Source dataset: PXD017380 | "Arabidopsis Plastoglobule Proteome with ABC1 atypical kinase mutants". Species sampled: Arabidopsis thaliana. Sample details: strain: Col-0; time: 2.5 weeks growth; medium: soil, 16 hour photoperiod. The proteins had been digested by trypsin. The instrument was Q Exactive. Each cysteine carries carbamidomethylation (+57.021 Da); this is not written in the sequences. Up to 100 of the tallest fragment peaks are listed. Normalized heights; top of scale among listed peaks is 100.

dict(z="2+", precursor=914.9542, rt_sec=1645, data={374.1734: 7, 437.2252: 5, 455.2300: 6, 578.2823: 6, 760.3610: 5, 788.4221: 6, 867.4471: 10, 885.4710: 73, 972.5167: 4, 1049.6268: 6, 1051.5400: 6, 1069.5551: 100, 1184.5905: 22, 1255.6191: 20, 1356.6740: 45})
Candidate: SAQSVTADPSPPITDTNK
Match confidence: 99%
Alternatives: n/a
Molecular formula: C76H125N21O31; Calculated mass: 1827.8850 Da; Matched intensity: 96%; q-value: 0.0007; Residues whose order the peaks leave open: S1-S4, P12-I13, T14-K18
Fragment annotation:
578.2823: y5
788.4221: y7
885.4710: y8
972.5167: y9
1069.5551: y10
1184.5905: y11
1255.6191: y12
1356.6740: y13
374.1734: b4
760.3610: b8
867.4471: y8-H2O
1051.5400: y10-H2O
455.2300: b5-H2O